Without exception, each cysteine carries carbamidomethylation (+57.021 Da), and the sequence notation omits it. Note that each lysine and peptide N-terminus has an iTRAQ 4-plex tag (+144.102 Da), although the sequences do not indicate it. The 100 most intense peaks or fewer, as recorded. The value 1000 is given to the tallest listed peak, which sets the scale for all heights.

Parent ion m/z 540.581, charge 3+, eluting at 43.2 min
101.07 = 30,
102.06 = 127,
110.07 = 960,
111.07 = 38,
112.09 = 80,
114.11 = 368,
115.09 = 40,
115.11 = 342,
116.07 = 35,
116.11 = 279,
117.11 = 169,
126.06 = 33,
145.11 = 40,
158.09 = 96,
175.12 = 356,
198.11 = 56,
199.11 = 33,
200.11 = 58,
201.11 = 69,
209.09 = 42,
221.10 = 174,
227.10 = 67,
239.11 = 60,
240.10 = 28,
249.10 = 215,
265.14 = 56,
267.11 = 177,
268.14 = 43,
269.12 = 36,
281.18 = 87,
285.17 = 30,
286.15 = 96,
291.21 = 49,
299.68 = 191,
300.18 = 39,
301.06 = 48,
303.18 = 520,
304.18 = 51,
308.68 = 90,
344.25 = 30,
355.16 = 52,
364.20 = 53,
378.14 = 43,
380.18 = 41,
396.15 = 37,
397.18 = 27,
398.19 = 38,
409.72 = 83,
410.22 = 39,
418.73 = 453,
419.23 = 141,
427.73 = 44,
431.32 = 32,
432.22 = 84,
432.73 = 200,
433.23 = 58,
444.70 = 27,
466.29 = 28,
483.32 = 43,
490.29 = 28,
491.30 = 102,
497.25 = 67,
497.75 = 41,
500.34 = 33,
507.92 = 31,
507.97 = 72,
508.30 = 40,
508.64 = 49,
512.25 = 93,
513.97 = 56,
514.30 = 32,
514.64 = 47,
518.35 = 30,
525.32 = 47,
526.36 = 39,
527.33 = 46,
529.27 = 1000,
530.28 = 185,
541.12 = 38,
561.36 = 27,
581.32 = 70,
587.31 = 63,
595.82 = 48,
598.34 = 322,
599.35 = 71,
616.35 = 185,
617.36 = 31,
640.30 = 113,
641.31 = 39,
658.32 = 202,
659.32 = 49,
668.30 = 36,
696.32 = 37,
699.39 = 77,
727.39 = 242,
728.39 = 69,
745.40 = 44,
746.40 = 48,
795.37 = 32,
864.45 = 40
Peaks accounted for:
- 175.12: y1+
- 303.18: y2+
- 432.22: y3+
- 529.27: y4+
- 265.14: y4++
- 658.32: y5+
- 795.37: y6+
- 398.19: y6++
- 696.32: b4+
- 158.09: y1-NH3+
- 285.17: y2-H2O+
- 286.15: y2-NH3+
- 512.25: y4-NH3+
- 640.30: y5-H2O+
- 483.32: b3-H3PO4+
- 598.34: b4-H3PO4+
- 299.68: b4-H3PO4++
- 727.39: b5-H3PO4+
- 364.20: b5-H3PO4++
- 864.45: b6-H3PO4+
- 432.73: b6-H3PO4++
- 497.25: b7-H3PO4++
- 507.92: p-H3PO4+++
- 199.11: internal-EP-CO
- 209.09: internal-EP-H2O
- 227.10: internal-EP
- 239.11: internal-EH-CO
- 249.10: internal-EH-H2O
- 267.11: internal-EH
- 355.16: internal-PEQ
- 378.14: internal-EHE-H2O
- 396.15: internal-EHE
- 101.07: imm(Q)
- 102.06: imm(E)
- 110.07: imm(H)
- 112.09: imm(R-NH3)
- 145.11: tag ion
- 114.11: reporter ion
- 115.11: reporter ion
- 116.11: reporter ion
- 117.11: reporter ion
- 111.07: imm(H) isotope
- 300.18: b4-H3PO4++ isotope
- 304.18: y2+ isotope
- 433.23: b6-H3PO4++ isotope
- 497.75: b7-H3PO4++ isotope
- 530.28: y4+ isotope
- 599.35: b4-H3PO4+ isotope
- 641.31: y5-H2O+ isotope
- 659.32: y5+ isotope
- 728.39: b5-H3PO4+ isotope
Proposed sequence: RLS(ph)DEHEPEQR [99%]
Modified residues: phosphorylation on S3; Elemental formula: C60[13C]3H103N21[15N]O26P; Calculated mass: 1618.7222 Da; Explained intensity: 71%; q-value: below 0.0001; Source protein: Lariat debranching enzyme (Dbr1, Q923B1); Neutral mass: 1618.721 Da

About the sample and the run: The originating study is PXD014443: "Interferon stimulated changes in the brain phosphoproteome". The material is from Mus musculus. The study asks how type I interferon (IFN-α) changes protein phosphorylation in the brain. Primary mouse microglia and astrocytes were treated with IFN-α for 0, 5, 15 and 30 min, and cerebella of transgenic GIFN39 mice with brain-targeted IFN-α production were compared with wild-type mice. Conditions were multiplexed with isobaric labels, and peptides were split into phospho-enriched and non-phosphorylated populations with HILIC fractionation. Sample conditions: material: primary astrocytes; extract: singly phosphorylated peptides; fraction: 2. Digestion: trypsin. Recorded on Q Exactive.